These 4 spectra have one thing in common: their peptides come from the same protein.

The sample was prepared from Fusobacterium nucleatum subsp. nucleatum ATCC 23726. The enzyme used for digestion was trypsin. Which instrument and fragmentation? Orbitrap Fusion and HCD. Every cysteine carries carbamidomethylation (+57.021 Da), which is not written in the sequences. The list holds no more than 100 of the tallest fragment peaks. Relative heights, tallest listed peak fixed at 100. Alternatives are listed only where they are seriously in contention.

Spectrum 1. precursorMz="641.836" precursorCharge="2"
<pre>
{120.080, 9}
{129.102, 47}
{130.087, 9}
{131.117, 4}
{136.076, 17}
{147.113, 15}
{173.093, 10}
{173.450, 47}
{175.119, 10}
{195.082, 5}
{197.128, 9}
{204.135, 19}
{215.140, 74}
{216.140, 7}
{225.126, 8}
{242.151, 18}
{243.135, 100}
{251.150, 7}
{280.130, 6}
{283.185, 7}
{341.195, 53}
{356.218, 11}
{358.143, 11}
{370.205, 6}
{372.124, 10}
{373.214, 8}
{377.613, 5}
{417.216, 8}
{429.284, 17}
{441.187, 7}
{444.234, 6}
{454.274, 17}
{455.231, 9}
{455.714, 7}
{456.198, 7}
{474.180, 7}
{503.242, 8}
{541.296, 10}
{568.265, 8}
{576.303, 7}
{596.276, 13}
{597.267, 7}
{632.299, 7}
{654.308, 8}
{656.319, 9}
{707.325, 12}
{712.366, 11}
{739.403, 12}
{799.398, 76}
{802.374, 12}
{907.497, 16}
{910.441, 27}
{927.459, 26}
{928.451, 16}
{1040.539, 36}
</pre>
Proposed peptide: LELQSEEIHGK
How sure: 0.99
Competing matches: none close
Labelled peaks: 129.102 [y(1)-H2O] | 130.087 [y(1)-NH3] | 147.113 [y(1)] | 204.135 [y(2)] | 215.140 [a(2)] | 225.126 [b(2)-H2O] | 242.151 [internal LQ] | 243.135 [b(2)] | 251.150 [internal IH] | 341.195 [y(3)] | 356.218 [b(3)] | 454.274 [y(4)] | 455.231 [y(8)-H2O^2] | 455.714 [y(8)-NH3^2] | 712.366 [y(6)] | 799.398 [y(7)] | 910.441 [y(8)-NH3] | 927.459 [y(8)] | 1040.539 [y(9)]

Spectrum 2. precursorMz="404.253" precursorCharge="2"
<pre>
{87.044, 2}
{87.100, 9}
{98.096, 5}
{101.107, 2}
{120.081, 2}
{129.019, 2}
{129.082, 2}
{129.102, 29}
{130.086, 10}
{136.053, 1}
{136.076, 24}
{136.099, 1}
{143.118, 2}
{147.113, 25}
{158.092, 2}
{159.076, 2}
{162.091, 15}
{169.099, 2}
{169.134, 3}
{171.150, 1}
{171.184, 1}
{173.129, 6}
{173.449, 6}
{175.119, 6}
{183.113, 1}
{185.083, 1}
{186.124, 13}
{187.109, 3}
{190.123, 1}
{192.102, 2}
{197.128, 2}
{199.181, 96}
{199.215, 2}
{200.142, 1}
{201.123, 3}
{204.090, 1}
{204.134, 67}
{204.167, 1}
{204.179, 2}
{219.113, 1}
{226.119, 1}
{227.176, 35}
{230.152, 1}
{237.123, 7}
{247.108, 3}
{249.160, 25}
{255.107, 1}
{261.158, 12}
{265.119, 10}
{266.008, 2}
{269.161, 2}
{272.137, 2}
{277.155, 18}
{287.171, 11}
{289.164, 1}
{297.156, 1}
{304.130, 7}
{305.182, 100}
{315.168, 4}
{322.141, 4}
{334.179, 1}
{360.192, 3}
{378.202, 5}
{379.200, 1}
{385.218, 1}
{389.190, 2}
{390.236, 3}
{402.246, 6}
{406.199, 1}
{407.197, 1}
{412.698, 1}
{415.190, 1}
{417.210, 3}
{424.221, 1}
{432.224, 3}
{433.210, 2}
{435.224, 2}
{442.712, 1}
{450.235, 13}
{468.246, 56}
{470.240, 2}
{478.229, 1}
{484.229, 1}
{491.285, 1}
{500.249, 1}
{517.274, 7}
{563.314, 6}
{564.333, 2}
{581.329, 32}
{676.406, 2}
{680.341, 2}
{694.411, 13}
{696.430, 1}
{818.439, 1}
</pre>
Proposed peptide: ILIYTGK
How sure: 0.99
Competing matches: none close
Labelled peaks: 101.107 [imm. K] | 129.102 [y(1)-H2O] | 130.086 [y(1)-NH3] | 136.076 [imm. Y] | 147.113 [y(1)] | 159.076 [internal TG] | 186.124 [y(2)-H2O] | 187.109 [y(2)-NH3] | 199.181 [a(2)] | 204.134 [y(2)] | 227.176 [b(2)] | 237.123 [internal YT-CO] | 247.108 [internal YT-H2O] | 249.160 [internal IY-CO] | 265.119 [internal YT] | 277.155 [internal IY] | 287.171 [y(3)-H2O] | 304.130 [internal YTG-H2O] | 305.182 [y(3)] | 322.141 [internal YTG] | 360.192 [internal IYT-H2O] | 378.202 [internal IYT] | 390.236 [internal LIY] | 435.224 [internal IYTG] | 450.235 [y(4)-H2O] | 468.246 [y(4)] | 491.285 [internal LIYT] | 563.314 [y(5)-H2O] | 581.329 [y(5)] | 676.406 [y(6)-H2O] | 694.411 [y(6)]

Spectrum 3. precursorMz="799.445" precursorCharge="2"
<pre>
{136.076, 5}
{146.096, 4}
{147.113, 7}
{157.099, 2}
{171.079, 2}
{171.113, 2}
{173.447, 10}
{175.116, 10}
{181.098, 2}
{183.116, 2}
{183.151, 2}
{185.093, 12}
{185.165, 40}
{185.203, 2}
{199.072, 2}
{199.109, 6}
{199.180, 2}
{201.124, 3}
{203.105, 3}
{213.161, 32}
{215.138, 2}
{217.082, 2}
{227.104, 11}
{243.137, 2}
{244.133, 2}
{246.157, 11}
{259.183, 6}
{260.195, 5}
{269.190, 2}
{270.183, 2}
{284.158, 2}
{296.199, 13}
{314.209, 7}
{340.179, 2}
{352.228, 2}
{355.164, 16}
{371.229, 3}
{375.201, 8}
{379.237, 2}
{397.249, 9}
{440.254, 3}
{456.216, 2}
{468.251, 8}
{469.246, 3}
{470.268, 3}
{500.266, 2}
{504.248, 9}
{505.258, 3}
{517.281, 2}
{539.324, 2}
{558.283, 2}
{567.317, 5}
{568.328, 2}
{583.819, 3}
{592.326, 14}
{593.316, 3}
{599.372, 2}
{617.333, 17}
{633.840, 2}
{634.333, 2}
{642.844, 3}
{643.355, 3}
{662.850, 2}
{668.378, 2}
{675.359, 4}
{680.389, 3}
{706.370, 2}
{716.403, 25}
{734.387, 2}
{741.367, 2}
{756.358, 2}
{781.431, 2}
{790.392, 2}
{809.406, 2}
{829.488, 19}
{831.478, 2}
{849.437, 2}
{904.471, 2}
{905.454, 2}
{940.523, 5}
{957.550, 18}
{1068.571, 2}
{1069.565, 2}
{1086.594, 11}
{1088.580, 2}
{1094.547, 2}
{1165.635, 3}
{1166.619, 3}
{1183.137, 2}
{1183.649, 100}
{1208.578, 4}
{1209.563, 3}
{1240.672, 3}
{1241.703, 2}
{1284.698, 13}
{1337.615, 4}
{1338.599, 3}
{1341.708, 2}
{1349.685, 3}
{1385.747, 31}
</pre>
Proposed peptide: IVTTPEQIVLEEAR
How sure: 0.99
Competing matches: none close
Labelled peaks: 171.113 [internal TP-CO] | 181.098 [internal TP-H2O] | 183.116 [internal VT-H2O] | 185.093 [internal TT-H2O] | 185.165 [a(2)] | 199.109 [internal TP] | 201.124 [internal VT] | 203.105 [internal TT] | 213.161 [b(2)] | 227.104 [internal PE] | 243.137 [internal LE] | 246.157 [y(2)] | 296.199 [b(3)-H2O] | 314.209 [b(3)] | 355.164 [internal PEQ] | 375.201 [y(3)] | 397.249 [b(4)-H2O] | 456.216 [internal TPEQ] | 468.251 [internal PEQI] | 470.268 [y(8)-H2O^2] | 504.248 [y(4)] | 567.317 [internal PEQIV] | 583.819 [y(10)-NH3^2] | 592.326 [y(10)^2] | 617.333 [y(5)] | 633.840 [y(11)-H2O^2] | 634.333 [y(11)-NH3^2] | 642.844 [y(11)^2] | 716.403 [y(6)] | 829.488 [y(7)] | 940.523 [y(8)-NH3] | 957.550 [y(8)] | 1068.571 [y(9)-H2O] | 1069.565 [y(9)-NH3] | 1086.594 [y(9)] | 1165.635 [y(10)-H2O] | 1166.619 [y(10)-NH3] | 1183.649 [y(10)] | 1284.698 [y(11)] | 1385.747 [y(12)]

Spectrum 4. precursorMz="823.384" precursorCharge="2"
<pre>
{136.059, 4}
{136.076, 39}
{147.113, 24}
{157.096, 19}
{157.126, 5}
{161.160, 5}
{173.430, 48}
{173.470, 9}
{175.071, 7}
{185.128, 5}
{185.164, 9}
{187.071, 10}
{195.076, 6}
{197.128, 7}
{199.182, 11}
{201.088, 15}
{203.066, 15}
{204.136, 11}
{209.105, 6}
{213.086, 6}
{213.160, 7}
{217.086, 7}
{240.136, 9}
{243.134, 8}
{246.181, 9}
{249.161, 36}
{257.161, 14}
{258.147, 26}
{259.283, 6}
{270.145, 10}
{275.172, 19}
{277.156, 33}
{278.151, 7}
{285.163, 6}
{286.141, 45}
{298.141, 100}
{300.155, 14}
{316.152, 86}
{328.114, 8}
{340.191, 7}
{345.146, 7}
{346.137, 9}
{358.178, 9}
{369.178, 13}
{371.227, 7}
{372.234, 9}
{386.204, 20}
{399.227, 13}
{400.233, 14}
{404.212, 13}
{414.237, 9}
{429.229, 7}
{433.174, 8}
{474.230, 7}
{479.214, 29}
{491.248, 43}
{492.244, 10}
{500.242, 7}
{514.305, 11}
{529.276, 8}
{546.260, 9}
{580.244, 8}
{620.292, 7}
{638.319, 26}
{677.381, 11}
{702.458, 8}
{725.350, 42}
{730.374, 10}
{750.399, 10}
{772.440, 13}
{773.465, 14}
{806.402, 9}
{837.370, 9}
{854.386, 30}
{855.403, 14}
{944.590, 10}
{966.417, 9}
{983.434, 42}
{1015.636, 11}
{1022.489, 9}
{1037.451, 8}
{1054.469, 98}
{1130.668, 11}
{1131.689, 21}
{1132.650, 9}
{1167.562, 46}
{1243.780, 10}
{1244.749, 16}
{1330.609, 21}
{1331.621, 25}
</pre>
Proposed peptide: DSIYLAEESFSEQK
How sure: 0.99
Competing matches: none close
Labelled peaks: 136.076 [imm. Y] | 147.113 [y(1)] | 175.071 [a(2)] | 185.128 [internal LA] | 201.088 [internal AE] | 203.066 [b(2)] | 249.161 [internal IY-CO] | 257.161 [y(2)-H2O] | 258.147 [y(2)-NH3] | 275.172 [y(2)] | 277.156 [internal IY] | 298.141 [b(3)-H2O] | 316.152 [b(3)] | 386.204 [y(3)-H2O] | 404.212 [y(3)] | 479.214 [b(4)] | 491.248 [y(4)] | 638.319 [y(5)] | 725.350 [y(6)] | 837.370 [y(7)-NH3] | 854.386 [y(7)] | 966.417 [y(8)-NH3] | 983.434 [y(8)] | 1037.451 [y(9)-NH3] | 1054.469 [y(9)] | 1167.562 [y(10)] | 1330.609 [y(11)] | 1331.621 [y(11) isotope]

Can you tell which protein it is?
arsenite-transporting ATPase (arsA, D5REL5).

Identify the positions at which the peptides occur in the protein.
ILIYTGK (3-9), IVTTPEQIVLEEAR (211-224), DSIYLAEESFSEQK (264-277), LELQSEEIHGK (281-291).

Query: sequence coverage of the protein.
They account for 46 of the protein's 388 residues (12%).